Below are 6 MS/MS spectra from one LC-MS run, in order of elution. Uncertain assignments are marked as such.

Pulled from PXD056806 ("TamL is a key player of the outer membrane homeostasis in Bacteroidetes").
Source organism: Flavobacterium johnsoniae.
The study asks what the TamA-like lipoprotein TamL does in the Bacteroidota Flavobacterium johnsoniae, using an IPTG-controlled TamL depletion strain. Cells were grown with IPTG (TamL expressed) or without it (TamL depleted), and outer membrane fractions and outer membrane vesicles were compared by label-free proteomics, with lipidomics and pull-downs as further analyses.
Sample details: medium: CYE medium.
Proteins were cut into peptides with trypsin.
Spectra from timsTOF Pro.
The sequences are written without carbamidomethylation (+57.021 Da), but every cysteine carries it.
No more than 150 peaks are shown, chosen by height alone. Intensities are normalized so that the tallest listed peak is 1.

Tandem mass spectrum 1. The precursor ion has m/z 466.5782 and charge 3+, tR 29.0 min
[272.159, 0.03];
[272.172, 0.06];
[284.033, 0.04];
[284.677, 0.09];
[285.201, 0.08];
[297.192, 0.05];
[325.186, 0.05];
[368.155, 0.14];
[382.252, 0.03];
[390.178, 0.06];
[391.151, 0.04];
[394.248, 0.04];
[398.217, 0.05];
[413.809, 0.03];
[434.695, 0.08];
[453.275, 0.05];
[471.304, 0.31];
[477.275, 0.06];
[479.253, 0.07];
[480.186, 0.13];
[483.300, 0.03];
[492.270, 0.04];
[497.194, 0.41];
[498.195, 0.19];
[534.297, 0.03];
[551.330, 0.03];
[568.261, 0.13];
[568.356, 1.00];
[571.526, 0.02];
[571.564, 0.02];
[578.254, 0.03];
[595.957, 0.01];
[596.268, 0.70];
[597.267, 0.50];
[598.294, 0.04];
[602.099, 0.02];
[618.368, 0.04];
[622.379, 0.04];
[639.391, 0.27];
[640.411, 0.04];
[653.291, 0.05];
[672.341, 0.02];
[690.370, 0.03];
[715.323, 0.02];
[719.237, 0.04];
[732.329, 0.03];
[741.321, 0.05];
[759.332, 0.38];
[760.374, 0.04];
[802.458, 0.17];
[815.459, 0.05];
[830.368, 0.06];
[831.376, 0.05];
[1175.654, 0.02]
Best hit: no peptide assigned
Precursor neutral mass: 1396.713 Da

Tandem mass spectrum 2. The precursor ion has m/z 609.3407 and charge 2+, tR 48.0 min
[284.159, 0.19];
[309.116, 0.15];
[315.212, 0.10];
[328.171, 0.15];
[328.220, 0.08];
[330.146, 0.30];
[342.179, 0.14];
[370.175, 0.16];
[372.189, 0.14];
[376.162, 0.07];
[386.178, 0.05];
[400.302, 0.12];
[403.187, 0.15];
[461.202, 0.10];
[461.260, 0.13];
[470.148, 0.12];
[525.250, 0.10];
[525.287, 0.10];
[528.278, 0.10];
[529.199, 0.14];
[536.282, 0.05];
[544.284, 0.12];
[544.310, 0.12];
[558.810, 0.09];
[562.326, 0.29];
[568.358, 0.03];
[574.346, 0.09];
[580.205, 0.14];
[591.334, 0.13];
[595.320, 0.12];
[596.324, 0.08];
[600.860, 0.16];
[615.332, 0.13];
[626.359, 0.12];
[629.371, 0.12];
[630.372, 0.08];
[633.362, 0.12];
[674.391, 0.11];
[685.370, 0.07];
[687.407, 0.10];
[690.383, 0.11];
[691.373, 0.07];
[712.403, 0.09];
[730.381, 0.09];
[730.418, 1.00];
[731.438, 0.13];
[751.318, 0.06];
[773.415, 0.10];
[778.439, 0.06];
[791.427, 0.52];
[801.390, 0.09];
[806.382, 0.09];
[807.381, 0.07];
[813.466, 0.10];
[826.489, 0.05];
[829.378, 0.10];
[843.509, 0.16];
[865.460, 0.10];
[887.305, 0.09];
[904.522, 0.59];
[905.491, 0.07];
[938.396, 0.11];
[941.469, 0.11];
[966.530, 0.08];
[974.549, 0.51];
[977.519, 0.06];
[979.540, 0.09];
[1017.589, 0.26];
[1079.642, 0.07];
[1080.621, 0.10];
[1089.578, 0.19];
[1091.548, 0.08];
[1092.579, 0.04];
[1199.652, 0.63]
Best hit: KDMITLLNNR [90%]
Matched intensity: 22%
Precursor neutral mass: 1216.667 Da
Fragment assignments: 629.371 is y5, 730.418 is y6, 843.509 is y7, 974.549 is y8, 1089.578 is y9, 386.178 is y3-NH3, 826.489 is y7-NH3, 536.282 is y9-H2O²⁺, 685.370 is b6-NH3, 342.179 is LNN internal, 630.372 is y5+i

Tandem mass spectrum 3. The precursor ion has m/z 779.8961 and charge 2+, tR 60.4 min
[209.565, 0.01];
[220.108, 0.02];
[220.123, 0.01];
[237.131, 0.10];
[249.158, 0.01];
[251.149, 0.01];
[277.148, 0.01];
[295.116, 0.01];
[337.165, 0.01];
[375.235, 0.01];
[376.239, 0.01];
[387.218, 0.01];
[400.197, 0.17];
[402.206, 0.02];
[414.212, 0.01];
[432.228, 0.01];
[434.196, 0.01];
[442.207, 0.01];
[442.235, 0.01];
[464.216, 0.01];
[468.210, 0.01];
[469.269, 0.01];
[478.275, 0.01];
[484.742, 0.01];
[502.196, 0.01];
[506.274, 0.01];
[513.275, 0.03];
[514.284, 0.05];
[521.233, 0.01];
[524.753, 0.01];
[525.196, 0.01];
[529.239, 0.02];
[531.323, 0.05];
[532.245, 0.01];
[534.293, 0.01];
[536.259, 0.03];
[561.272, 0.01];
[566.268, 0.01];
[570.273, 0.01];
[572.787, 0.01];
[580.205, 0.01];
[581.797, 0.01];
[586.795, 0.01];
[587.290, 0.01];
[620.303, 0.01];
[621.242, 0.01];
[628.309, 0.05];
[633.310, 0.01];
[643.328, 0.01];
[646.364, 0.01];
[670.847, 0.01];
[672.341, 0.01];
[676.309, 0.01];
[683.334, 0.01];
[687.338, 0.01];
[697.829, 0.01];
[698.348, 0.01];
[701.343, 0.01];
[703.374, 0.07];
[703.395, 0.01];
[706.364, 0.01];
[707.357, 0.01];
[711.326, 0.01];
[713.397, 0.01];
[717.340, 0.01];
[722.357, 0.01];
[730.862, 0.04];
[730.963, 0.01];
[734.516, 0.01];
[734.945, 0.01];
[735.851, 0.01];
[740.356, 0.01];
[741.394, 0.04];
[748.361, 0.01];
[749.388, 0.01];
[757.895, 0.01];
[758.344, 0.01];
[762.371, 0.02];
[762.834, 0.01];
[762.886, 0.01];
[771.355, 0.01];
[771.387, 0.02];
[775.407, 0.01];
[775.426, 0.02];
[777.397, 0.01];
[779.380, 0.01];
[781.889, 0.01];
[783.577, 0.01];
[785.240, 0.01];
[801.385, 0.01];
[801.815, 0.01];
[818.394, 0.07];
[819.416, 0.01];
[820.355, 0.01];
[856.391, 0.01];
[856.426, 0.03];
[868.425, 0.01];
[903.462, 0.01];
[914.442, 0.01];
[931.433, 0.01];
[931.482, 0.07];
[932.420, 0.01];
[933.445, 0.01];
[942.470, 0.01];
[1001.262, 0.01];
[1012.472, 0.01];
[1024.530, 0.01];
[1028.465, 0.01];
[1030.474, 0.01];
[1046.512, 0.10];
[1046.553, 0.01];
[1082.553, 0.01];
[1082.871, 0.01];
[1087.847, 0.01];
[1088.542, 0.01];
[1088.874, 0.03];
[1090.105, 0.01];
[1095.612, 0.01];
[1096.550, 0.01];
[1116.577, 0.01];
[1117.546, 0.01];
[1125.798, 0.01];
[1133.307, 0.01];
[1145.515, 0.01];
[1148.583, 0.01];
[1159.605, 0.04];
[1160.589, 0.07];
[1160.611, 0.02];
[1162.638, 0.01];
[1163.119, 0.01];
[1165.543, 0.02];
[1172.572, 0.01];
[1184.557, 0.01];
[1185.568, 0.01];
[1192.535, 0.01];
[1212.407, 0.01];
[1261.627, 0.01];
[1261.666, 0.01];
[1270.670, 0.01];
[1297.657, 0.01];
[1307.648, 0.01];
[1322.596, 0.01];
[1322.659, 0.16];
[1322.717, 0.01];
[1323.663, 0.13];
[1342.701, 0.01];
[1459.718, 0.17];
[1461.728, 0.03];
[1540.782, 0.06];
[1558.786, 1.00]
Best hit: unidentified
Precursor neutral mass: 1557.778 Da

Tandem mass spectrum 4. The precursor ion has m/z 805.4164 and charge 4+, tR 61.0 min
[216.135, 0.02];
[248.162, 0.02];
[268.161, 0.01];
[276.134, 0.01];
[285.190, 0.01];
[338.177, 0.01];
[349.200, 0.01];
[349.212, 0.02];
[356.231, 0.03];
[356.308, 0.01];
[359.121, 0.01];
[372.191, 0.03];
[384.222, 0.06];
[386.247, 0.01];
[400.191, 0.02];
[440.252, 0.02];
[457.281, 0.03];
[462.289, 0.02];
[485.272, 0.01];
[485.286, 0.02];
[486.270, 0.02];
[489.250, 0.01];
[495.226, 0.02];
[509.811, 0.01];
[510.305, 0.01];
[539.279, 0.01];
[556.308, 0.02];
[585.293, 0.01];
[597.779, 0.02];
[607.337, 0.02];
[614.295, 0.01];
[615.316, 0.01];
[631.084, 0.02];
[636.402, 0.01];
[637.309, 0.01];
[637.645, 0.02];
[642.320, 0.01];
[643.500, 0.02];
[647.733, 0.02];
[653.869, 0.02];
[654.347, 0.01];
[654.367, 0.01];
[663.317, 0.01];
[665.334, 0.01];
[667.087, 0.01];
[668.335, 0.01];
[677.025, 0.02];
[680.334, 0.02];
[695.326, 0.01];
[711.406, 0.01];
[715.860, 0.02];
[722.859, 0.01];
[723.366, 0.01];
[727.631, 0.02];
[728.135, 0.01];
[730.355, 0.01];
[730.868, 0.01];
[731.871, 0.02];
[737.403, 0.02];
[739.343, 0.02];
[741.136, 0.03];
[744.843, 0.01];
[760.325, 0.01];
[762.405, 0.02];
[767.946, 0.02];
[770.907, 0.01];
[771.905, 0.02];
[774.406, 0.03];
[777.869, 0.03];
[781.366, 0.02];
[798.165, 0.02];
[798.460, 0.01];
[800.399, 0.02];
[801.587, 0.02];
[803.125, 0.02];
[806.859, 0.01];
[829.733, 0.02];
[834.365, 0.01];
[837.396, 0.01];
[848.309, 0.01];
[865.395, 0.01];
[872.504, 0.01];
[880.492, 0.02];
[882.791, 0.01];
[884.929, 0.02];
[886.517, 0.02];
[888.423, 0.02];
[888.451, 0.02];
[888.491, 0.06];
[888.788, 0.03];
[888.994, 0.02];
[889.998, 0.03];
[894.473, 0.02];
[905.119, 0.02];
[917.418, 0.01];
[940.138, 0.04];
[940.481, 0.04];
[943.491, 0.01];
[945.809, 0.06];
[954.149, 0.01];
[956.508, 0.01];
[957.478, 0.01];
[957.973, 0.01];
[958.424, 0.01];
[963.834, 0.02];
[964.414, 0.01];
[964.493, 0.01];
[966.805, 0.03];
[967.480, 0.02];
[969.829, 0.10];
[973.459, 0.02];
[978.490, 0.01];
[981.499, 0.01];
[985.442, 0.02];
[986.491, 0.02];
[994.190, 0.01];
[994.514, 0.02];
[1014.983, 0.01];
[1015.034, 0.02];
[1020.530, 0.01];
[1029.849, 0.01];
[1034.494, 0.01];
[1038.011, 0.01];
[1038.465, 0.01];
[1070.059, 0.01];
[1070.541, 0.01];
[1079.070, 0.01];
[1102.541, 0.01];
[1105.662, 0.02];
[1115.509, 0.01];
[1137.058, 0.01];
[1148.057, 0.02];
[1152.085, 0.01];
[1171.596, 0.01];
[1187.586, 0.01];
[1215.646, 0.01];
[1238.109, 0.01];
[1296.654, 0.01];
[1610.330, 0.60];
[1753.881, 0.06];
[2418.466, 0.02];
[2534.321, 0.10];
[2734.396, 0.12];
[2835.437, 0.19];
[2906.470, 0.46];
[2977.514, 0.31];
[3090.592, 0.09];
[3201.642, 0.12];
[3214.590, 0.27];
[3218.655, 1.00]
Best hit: no peptide assigned
Precursor neutral mass: 3217.636 Da

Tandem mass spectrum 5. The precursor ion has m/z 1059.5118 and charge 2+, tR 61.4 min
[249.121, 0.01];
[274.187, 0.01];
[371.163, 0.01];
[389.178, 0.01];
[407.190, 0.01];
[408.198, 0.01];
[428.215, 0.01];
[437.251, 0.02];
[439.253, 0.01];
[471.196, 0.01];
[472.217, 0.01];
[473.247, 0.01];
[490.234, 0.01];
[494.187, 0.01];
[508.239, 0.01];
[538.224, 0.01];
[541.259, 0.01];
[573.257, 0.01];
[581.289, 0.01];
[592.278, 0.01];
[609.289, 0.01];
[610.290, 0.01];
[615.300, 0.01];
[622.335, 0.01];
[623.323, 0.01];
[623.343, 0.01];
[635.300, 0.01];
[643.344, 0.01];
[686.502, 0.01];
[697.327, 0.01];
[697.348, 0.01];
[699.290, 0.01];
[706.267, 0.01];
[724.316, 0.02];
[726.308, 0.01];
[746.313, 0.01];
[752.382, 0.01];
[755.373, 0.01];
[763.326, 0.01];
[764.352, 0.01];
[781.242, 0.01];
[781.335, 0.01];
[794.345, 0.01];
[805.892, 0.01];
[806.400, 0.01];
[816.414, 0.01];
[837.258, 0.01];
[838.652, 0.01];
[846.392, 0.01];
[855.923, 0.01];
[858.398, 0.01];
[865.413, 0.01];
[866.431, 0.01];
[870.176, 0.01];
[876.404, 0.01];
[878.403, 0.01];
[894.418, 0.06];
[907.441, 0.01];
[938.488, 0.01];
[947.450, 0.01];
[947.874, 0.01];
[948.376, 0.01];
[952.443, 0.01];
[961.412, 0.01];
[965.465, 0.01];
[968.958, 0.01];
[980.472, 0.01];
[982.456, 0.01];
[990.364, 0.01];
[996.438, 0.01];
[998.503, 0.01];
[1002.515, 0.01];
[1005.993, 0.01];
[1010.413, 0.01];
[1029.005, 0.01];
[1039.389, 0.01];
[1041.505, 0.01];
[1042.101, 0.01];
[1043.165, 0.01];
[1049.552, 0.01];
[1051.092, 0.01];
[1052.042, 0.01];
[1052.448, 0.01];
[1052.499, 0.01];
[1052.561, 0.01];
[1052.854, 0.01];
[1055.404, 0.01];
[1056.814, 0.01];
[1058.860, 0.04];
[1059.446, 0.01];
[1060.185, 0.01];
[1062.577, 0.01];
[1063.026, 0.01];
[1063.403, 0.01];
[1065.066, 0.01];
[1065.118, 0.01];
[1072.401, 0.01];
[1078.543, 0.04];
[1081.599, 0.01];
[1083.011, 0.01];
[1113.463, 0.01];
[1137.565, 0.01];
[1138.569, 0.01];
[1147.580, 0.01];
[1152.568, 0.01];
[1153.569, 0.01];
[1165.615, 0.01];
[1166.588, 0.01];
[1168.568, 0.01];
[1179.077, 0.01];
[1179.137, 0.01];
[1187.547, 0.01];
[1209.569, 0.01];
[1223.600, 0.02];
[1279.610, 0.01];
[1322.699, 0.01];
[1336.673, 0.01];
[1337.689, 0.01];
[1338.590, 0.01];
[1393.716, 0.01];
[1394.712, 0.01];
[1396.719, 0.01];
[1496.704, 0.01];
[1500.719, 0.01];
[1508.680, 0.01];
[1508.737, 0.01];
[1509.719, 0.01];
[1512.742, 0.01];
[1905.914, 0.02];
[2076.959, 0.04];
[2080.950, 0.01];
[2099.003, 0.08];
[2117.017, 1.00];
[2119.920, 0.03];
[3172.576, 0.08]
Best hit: unassigned
Precursor neutral mass: 2117.009 Da

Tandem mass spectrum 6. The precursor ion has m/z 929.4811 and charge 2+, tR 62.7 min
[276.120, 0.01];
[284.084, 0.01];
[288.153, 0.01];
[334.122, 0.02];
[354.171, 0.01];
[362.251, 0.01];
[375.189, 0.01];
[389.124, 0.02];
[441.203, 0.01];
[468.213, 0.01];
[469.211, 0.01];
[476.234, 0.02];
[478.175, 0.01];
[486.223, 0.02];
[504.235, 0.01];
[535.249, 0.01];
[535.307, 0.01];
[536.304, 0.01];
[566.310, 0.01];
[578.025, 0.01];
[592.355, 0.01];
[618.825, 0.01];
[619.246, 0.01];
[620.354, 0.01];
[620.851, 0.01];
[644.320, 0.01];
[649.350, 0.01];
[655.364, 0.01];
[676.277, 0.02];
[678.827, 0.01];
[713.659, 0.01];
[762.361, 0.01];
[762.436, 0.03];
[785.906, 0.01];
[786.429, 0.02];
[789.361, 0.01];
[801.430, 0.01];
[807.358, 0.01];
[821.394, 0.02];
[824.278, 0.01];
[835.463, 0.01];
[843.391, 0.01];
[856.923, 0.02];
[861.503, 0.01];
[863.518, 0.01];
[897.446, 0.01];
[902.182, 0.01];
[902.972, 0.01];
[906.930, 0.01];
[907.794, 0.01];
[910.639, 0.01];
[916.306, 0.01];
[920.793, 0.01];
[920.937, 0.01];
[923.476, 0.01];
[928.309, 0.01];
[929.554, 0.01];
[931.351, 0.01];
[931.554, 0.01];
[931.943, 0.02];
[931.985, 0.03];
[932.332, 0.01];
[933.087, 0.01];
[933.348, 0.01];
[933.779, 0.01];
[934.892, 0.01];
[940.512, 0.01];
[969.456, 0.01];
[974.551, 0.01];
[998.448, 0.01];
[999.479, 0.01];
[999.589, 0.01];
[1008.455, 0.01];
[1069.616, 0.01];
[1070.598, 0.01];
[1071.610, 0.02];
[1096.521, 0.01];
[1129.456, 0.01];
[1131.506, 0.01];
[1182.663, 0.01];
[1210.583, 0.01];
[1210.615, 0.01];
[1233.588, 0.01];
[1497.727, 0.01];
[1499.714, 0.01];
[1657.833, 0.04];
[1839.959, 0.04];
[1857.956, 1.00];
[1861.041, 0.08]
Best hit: no confident match
Precursor neutral mass: 1856.948 Da